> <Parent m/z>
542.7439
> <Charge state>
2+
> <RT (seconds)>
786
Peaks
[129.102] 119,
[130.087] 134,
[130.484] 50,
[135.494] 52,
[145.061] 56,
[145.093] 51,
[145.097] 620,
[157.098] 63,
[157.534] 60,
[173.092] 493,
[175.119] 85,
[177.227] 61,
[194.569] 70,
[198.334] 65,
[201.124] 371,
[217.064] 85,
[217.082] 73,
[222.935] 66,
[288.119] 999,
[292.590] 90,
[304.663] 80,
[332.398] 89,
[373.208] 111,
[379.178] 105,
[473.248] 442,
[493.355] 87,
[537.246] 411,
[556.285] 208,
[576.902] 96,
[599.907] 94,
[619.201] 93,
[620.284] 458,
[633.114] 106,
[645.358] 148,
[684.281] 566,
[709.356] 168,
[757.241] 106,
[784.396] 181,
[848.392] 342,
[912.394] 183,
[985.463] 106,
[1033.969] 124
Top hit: TADIM[+15.9949]SAGM[+15.9949]R
ID confidence: 99%
Mods: oxidation on M5 and oxidation on M9 | Chemical formula: C41H73N13O17S2 | Mass error: +4.0 ppm | Matched intensity: 59% | Protein: 3-isopropylmalate dehydrogenase (leuB, A0A2K8U746) | Location: 333-342 | Taxon: Candidatus Thiodictyon
Identified fragments: 175.119 y1; 379.178 y3; 537.246 y5; 684.281 y6; 912.394 y8; 173.092 b2; 288.119 b3; 473.248 y5-CH4SO; 620.284 y6-CH4SO; 848.392 y8-CH4SO; 145.097 a2

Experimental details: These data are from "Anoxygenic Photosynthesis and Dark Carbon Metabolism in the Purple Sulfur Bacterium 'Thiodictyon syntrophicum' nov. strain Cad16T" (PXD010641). Species sampled: Candidatus Thiodictyon syntrophicum str. Cad16. Sample conditions: strain: Cad16T; genome: GCA_002813775.1; material: cells from in situ dialysis bag culture; medium: autotrophic Pfennig's medium II; setting: Lake Cadagno chemocline, in situ. The proteins underwent trypsin digestion. Spectra were recorded on Q Exactive using HCD fragmentation.